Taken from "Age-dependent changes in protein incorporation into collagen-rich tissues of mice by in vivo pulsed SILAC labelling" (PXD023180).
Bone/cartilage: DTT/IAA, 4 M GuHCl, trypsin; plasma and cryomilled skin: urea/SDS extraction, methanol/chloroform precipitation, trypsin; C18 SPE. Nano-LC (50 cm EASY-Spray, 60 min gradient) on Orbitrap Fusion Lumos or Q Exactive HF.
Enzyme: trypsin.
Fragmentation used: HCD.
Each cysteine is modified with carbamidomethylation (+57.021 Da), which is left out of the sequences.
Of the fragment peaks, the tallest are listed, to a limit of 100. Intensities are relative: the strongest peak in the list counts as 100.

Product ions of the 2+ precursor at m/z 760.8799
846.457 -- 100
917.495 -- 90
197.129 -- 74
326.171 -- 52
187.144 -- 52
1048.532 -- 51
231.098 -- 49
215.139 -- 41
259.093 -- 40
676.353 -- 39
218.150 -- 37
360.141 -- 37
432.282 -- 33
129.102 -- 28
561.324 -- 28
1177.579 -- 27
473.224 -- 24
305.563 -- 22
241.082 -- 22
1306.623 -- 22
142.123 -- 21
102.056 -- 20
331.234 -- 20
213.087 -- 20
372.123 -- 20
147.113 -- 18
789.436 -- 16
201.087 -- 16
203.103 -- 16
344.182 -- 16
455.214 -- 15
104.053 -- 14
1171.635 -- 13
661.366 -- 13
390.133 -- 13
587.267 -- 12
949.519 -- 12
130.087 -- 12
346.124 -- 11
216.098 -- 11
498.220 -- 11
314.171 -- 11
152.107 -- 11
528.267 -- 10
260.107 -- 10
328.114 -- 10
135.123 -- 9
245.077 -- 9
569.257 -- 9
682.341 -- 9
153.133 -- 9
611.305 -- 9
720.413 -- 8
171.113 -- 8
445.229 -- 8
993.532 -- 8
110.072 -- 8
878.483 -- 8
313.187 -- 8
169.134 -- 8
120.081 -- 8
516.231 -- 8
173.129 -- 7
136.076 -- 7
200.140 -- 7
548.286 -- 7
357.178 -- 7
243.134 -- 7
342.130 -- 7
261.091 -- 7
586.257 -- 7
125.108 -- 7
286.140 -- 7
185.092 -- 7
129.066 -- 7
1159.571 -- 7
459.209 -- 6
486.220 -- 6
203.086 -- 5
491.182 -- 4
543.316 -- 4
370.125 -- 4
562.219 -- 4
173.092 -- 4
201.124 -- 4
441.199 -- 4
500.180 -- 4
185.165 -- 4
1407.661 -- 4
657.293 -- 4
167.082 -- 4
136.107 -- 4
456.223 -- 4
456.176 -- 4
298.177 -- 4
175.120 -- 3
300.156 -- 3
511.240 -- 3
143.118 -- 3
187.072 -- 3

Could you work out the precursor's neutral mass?
The neutral mass is 1519.745 Da, from (m/z − 1.00728) × 2.

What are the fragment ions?
846.457 -> y8, 917.495 -> y9, 197.129 -> b2-H2O, 326.171 -> b3-H2O, 187.144 -> a2, 1048.532 -> y10, 231.098 -> internal-TE, 215.139 -> b2, 259.093 -> internal-EE, 676.353 -> y6, 218.150 -> y2, 360.141 -> internal-TEE, 432.282 -> y4, 129.102 -> y1-H2O, 561.324 -> y5, 1177.579 -> y11, 473.224 -> b4, 241.082 -> internal-EE-H2O, 1306.623 -> y12, 102.056 -> E immonium, 331.234 -> y3, 213.087 -> internal-TE-H2O, 372.123 -> internal-EEM-H2O, 147.113 -> y1, 789.436 -> y7, 203.103 -> internal-TE-CO, 344.182 -> b3, 455.214 -> b4-H2O, 104.053 -> M immonium, 390.133 -> internal-EEM, 130.087 -> y1-NH3, 346.124 -> internal-DET, 260.107 -> internal-MAG, 328.114 -> internal-DET-H2O, 245.077 -> internal-DE, 171.113 -> internal-GL, 445.229 -> a4, 200.140 -> y2-H2O, 357.178 -> internal-AGLD, 342.130 -> internal-TEE-H2O, 261.091 -> internal-EM, 586.257 -> b5-H2O, 286.140 -> internal-GLD, 129.066 -> internal-AG, 1159.571 -> y11-H2O, 459.209 -> internal-LDET, 203.086 -> internal-MA, 491.182 -> internal-TEEM, 543.316 -> y5-H2O, 201.124 -> y2-NH3, 1407.661 -> y13, 657.293 -> b6-H2O, 143.118 -> internal-GL-CO

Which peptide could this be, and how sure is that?
LTEEMAGLDETIAK (prob. 99%)